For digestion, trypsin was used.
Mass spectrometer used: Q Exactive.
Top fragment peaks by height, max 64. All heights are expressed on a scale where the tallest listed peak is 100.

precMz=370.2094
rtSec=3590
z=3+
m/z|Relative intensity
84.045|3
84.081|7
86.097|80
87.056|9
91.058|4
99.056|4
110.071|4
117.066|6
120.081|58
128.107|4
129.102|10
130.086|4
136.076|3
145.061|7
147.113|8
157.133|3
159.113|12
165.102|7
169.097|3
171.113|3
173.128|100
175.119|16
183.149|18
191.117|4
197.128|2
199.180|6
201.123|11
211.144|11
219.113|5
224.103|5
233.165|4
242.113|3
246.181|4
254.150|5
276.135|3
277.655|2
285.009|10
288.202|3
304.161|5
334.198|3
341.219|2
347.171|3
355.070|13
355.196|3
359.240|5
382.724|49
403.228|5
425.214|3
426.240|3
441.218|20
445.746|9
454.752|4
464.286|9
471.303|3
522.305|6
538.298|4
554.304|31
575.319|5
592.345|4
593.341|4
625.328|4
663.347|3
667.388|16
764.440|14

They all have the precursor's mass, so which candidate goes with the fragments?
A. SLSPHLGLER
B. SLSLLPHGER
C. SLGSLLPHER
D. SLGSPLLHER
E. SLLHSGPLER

D; SLGSPLLHER. b and y ions matched to peaks: 5 for A, 5 for B, 9 for C, 13 for D and 6 for E.

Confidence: secure
Ions assigned: [(175.119, "y_1 +R"), (304.161, "y_2 +E"), (441.218, "y_3 +H"), (554.304, "y_4 +L"), (277.655, "y_4++"), (667.388, "y_5 +L"), (334.198, "y_5++"), (764.440, "y_6 +P"), (382.724, "y_6++"), (426.240, "y_7++ +S"), (454.752, "y_8++ +G"), (201.123, "b_2 +SL"), (403.228, "b_8++"), (445.746, "y_8-H2O++"), (173.128, "a_2"), (117.066, "internal GS-CO"), (145.061, "internal GS"), (171.113, "internal LG"), (183.149, "internal PL-CO"), (211.144, "internal PL"), (224.103, "internal GSP-H2O"), (242.113, "internal GSP"), (355.196, "internal LGSP"), (84.045, "Imm-E-H2O"), (86.097, "Imm-L/I"), (110.071, "Imm-H")]